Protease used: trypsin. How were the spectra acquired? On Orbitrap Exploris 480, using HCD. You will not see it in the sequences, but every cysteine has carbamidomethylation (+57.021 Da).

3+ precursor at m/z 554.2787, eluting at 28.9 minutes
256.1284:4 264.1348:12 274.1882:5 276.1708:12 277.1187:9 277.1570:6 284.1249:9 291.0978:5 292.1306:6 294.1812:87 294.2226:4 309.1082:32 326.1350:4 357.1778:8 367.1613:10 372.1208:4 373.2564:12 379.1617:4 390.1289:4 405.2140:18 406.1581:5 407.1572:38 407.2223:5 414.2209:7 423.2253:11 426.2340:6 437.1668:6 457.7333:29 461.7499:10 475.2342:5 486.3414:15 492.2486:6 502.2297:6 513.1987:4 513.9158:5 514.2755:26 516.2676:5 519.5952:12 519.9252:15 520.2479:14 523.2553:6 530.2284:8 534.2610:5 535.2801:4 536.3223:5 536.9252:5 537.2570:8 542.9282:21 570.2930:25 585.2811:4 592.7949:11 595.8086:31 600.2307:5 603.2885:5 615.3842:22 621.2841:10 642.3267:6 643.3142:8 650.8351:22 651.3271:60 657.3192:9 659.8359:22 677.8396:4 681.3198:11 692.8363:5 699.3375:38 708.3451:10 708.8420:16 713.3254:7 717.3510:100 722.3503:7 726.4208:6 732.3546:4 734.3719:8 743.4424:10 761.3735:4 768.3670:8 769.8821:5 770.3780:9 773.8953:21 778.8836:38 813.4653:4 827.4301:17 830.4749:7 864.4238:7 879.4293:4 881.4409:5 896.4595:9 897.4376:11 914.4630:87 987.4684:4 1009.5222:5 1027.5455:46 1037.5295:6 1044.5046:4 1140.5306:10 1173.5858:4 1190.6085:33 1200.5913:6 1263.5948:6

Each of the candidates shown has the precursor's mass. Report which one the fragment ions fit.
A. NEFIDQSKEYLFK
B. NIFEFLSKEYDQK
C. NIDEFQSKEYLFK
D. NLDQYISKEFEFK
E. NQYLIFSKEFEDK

Chosen: D (NLDQYISKEFEFK). Compare the matched b and y ions: 2 for A, 3 for B, 4 for C, 15 for D and 1 for E.

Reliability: very high
Peaks accounted for: internal QY-CO 264.1348, internal EF 277.1187, y2-NH3 277.1570, internal QY 292.1306, y2 294.1812, b3-NH3 326.1350, internal LDQ 357.1778, y3-H2O 405.2140, internal EFE 406.1581, internal DQY 407.1572, y6^2 414.2209, y3 423.2253, y7^2 457.7333, internal QYIS 492.2486, y8^2 514.2755, y12^3 516.2676, y4 570.2930, y9^2 595.8086, y10-H2O^2 650.8351, y10-NH3^2 651.3271, y10^2 659.8359, y5-H2O 681.3198, y5 699.3375, y11-H2O^2 708.3451, y11-NH3^2 708.8420, y11^2 717.3510, y12^2 773.8953, y6 827.4301, y7-H2O 896.4595, y7-NH3 897.4376, y7 914.4630, y8 1027.5455, y9-NH3 1173.5858, y9 1190.6085
Further peaks fit a co-eluting peptide: KFPHLNANFDEASQELVVR, 4+, precursor 554.29. Ions: y2 274.1882, b2 276.1708, y3 373.2564, y4 486.3414, y5 615.3842, y6 743.4424, y7 830.4749